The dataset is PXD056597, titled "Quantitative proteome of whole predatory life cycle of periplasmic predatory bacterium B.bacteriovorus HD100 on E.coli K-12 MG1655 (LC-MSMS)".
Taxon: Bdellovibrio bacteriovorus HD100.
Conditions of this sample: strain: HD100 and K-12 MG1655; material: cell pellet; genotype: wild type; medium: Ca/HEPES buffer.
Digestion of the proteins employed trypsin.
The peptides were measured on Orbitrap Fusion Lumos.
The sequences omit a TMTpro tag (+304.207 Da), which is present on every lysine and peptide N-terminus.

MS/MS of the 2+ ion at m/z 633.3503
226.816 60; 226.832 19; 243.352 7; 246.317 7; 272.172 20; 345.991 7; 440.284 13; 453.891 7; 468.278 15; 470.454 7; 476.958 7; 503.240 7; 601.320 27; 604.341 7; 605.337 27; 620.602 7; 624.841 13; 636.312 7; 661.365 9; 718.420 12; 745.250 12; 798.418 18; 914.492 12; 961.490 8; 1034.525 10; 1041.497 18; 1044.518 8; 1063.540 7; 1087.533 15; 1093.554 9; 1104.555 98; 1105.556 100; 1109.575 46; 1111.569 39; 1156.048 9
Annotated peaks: 605.34: b2, 798.42: y7, 468.28: b1, 440.28: a1, 624.84: precursor-NH3++, 718.42: b3, 661.37: y6
Rank 1: YHIQTSGR - good
Modifications: only the fixed ones
Elemental formula: C49[13C]7H89N15[15N]2O16
Precursor mass error: +0.9 ppm
Matched intensity: 15%
Backbone bonds with an ion: 3 of 7
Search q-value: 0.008
From protein: Fused isobutyryl-CoA mutase (icmF, Q6MLZ8)
Protein positions: 845-852
Organism: Bdellovibrio bacteriovorus
Order taken from the database: Q4-R8